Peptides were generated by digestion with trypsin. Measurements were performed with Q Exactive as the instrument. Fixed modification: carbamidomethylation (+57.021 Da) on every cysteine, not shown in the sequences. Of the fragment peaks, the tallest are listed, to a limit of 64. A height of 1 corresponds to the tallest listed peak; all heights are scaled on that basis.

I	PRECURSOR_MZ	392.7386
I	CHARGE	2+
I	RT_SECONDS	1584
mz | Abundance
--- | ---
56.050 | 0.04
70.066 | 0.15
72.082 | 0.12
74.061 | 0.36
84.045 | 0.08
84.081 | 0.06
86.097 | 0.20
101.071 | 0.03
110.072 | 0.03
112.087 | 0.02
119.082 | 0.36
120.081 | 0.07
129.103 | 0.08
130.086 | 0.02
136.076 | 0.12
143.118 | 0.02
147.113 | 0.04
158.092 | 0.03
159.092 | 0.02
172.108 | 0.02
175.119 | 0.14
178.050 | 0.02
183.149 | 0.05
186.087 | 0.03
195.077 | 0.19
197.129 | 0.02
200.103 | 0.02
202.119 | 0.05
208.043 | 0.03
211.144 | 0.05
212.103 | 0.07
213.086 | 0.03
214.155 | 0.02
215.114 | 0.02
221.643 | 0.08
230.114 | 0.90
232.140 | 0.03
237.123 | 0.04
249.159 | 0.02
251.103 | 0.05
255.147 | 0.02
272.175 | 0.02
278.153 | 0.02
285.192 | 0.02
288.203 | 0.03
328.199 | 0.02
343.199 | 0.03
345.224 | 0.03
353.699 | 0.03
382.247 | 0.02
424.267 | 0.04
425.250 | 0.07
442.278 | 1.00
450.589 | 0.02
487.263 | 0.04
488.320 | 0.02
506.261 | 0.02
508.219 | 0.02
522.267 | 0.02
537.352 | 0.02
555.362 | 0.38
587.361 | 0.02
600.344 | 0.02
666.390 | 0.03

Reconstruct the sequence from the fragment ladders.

The precursor sits at m/z 392.7386 with charge 2+, so the neutral mass is 783.463 Da.

Here is the y series, read from the C-terminus and starting from water plus a proton (19.018):
y1 175.119: +156.101 = R
y2 232.140: +57.021 = G
y3 345.224: +113.084 = L/I
y4 442.278: +97.054 = P
y5 555.362: +113.084 = L/I
Subtract the last y ion from the whole peptide (MH+): 229.11 = a gap, perhaps Q + T

b ions, from the N-terminus, starting at a proton (1.007):
b2 230.114: +229.107 = a gap, perhaps Q + T
b3 343.199: +113.085 = L/I

Combined: {229.107}LPLGR. These steps give only the mass of each gap. L stands for leucine or isoleucine, which have the same mass.

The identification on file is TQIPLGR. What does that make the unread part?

Gap 229.107 -> TQ (229.106)
Peptide mass: 783.460 Da (calculated).

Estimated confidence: secure, 99%
Interpreted peaks:
175.119 y1
232.140 y2
345.224 y3
442.278 y4
221.643 y4(2+)
555.362 y5
230.114 b2
343.199 b3
158.092 y1-NH3
215.114 y2-NH3
328.199 y3-NH3
424.267 y4-H2O
425.250 y4-NH3
666.390 y6-NH3
212.103 b2-H2O
213.086 b2-NH3
74.061 a1
202.119 a2
183.149 internal-IP-CO
211.144 internal-IP
70.066 P immonium
84.045 Q-NH3 immonium
86.097 L/I immonium
101.071 Q immonium
112.087 R-NH3 immonium